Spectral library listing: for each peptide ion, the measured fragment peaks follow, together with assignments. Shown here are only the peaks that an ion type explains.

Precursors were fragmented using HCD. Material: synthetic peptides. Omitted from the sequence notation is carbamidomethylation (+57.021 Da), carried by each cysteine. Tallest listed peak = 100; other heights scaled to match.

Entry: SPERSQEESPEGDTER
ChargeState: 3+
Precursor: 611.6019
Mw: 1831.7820
mass: [157.097,175.119,185.092,199.108,227.103,343.167,402.180,405.210,407.689,470.236,472.210,520.237,557.270,577.258,598.296,657.331,685.327,688.289,706.300,727.339,785.342,803.354,814.369,890.386,915.417,943.412,1002.448,1012.433,1030.444]
relInt: [28,37,17,29,22,8,47,68,11,14,8,8,7,100,9,10,25,22,79,10,7,99,39,27,22,33,25,12,17]
annotation: ["a2","y1","b2","int(PE-CO)","int(PE)","b6 2+","y7 2+","y3","b7 2+","b4","b8 2+","y4","b5","y5","int(PERSQ)","a6","b6","y6-H2O","y6","int(PERSQE)","y7-H2O","y7","b7","y8","a8","b8","a9","b9-H2O","b9"]
Probability: 99%

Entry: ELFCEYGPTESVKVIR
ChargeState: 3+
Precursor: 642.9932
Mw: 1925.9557
mass: [120.081,136.076,175.120,215.139,243.135,290.081,308.107,437.149,514.810,534.312,543.320,562.283,624.853,680.369,689.374,701.468,769.387,842.922,1085.627]
relInt: [84,23,28,60,33,19,15,13,39,12,100,18,81,35,53,16,75,41,29]
annotation: ["imm(F)","imm(Y)","y1","a2","b2","int(CE)","int(FC)","int(FCE)","y9 2+","y10-H2O 2+","y10 2+","y14 3+","y11 2+","y12-H2O 2+","y12 2+","y6","y13 2+","y14 2+","y10"]
Probability: 99%